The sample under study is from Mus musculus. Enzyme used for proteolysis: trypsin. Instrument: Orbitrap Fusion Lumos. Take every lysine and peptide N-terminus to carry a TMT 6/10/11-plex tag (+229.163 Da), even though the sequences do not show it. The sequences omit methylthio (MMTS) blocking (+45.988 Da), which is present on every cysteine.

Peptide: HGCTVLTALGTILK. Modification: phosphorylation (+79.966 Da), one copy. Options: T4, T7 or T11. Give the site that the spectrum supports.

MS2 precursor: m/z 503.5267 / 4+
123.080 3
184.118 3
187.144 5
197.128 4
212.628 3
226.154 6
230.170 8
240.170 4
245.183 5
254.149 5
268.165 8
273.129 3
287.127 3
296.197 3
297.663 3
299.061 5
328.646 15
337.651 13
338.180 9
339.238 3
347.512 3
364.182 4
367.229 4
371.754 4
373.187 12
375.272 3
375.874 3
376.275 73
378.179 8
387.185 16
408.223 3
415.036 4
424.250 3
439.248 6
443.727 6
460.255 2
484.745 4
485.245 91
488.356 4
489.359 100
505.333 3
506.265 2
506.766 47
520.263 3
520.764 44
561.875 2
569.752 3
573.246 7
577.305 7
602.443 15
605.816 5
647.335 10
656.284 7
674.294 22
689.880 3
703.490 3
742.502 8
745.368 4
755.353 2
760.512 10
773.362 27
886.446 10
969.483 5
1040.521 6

HGCTVLT(ph)ALGTILK, with T7 as the site. The ion evidence from b5^2 at 387.185, b4 at 674.294 and b5 at 773.362 matches a modified T7 and not a modification on T4. Ion evidence (b8^2 at 569.752, y4 at 703.490 and y5 at 760.512) fits T7, not T11.

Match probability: 99%
Fragment annotation:
| m/z | ion |
|---|---|
| 489.359 | y2 |
| 485.245 | b7-98^2 |
| 376.275 | y1 |
| 520.764 | b8-98^2 |
| 773.362 | b5 |
| 674.294 | b4 |
| 387.185 | b5^2 |
| 328.646 | b4-18^2 |
| 602.443 | y3 |
| 337.651 | b4^2 |
| 760.512 | y5 |
| 886.446 | b6 |
| 742.502 | y5-18 |
| 230.170 | cleaved tag |
| 378.179 | b5-18^2 |
| 577.305 | b9-98^2 |
| 656.284 | b4-18 |
| 573.246 | b3 |
| 1040.521 | b8-98 |
| 443.727 | b6^2 |
| 969.483 | b7-98 |
| 605.816 | b10-98^2 |
| 245.183 | y2^2 |
| 371.754 | y5-18^2 |
| 367.229 | b1 |
| 745.368 | a5 |
| 703.490 | y4 |
| 569.752 | b8^2 |
| 212.628 | b2^2 |
| 424.250 | b2 |
| 287.127 | b3^2 |
| 184.118 | b1^2 |
| 755.353 | b5-18 |